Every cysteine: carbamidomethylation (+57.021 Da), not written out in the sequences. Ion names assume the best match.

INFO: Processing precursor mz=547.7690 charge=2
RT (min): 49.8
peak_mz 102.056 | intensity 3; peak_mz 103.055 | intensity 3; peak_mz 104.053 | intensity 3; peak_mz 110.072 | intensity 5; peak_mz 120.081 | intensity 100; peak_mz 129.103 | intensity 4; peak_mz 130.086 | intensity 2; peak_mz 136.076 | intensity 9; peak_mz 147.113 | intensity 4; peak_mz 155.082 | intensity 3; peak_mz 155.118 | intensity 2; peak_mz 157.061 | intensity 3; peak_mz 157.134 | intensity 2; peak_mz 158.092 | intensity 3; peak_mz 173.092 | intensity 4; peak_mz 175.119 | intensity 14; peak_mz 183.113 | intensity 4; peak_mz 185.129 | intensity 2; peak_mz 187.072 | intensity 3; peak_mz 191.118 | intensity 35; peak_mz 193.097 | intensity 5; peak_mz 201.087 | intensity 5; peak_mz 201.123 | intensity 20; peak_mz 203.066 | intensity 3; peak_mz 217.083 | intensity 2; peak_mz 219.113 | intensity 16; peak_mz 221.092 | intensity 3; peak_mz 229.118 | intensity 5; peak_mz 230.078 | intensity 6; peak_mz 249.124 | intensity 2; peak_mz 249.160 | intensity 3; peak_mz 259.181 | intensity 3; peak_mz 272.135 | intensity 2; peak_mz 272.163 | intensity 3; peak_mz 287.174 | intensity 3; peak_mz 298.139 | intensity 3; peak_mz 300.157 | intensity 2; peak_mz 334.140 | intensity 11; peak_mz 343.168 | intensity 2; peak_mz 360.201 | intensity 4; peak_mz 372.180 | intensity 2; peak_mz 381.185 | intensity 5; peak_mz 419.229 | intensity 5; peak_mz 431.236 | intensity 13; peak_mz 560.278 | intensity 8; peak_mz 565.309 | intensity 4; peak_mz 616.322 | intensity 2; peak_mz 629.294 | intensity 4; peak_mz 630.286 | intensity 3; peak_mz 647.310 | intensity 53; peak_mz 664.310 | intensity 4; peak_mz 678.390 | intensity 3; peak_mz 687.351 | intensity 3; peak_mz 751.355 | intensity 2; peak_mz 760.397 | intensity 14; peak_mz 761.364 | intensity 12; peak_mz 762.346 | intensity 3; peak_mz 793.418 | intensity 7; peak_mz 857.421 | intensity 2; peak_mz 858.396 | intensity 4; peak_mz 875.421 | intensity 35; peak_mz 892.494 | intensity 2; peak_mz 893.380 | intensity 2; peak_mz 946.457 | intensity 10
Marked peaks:
102.056: Imm-E
120.081: Imm-F
158.092: y1-NH3
173.092: int EA-CO
175.119: y1
183.113: int LS-H2O
187.072: int AD
191.118: a2
201.087: int EA
201.123: int LS
217.083: int SE
219.113: b2
229.118: int DL
272.135: y2-NH3
300.157: int ADL
334.140: b3
360.201: y3
431.236: y4
560.278: y5
630.286: y6-NH3
647.310: y6
760.397: y7
858.396: y8-NH3
875.421: y8
946.457: y9
Putative IDs:
  FADLSEAANR with an M+1 precursor - strong, 90%
Chemical formula: C46H72N14O17
Residues whose order the peaks leave open: A8-N9

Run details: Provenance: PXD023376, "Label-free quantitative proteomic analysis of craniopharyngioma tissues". Sample: Homo sapiens. Label-free proteomic comparison of the two craniopharyngioma subtypes, adamantinomatous (ACP) and papillary (PCP), using frozen tumor tissue. Six ACP and six PCP tumors were each analysed by single-run LC-MS/MS to find subtype-associated protein changes. Sample conditions: material: tumor tissue; clinical group: adamantinomatous craniopharyngioma. Digestion was done with trypsin. The instrument was Q Exactive Plus, and the fragmentation method was HCD.